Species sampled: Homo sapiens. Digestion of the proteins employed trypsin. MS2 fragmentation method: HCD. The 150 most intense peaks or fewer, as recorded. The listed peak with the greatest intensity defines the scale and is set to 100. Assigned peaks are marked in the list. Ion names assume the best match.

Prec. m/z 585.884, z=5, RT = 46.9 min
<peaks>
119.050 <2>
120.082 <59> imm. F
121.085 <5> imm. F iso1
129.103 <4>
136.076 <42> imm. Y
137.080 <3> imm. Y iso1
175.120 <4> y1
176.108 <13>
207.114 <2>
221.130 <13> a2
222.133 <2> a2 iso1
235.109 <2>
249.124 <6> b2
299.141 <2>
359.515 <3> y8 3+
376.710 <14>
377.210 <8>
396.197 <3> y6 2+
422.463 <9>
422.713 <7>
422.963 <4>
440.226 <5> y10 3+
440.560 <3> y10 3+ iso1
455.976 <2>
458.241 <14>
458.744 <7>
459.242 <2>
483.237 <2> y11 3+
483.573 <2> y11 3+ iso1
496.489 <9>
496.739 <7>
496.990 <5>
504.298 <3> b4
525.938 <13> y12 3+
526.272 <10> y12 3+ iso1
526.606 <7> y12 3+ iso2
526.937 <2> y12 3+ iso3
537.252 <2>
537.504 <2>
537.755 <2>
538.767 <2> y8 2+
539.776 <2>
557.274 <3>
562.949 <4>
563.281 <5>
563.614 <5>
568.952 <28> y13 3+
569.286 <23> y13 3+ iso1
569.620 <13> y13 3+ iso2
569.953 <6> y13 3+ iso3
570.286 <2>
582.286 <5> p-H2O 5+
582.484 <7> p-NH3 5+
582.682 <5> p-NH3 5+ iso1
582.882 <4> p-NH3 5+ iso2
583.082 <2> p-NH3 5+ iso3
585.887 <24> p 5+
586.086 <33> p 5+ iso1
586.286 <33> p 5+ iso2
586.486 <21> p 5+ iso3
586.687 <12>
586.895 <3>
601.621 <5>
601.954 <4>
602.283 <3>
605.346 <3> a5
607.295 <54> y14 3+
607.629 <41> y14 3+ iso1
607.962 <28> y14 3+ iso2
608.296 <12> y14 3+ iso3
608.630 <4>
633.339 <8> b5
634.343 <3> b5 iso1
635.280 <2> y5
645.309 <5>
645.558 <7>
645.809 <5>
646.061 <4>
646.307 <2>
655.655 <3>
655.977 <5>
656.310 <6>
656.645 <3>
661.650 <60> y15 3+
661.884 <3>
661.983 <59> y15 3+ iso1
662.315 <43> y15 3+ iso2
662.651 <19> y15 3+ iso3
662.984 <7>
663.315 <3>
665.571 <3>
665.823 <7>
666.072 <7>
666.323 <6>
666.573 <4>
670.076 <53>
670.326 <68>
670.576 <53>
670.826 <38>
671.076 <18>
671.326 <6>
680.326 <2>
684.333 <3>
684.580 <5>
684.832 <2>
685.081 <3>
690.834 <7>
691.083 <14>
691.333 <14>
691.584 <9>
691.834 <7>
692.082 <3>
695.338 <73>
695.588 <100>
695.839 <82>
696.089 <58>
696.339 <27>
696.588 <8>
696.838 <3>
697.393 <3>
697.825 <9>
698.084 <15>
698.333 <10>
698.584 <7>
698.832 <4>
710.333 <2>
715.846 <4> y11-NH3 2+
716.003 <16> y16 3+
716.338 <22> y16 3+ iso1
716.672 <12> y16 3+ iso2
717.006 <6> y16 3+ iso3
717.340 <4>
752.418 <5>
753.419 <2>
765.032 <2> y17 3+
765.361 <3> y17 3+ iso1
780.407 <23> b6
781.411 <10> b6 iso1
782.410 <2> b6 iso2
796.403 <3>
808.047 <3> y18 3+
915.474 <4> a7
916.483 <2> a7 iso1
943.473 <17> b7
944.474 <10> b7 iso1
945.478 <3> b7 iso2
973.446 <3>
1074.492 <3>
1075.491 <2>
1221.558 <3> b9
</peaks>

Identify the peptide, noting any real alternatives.
FTVREFYYDEKEIEREREEMAR
ID confidence: 0.99
Could also be: none in contention

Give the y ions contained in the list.
y1, y5, y6, y8, y10, y11, y12, y13, y14, y15, y16, y17 and y18.

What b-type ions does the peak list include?
b2, b4, b5, b6, b7 and b9.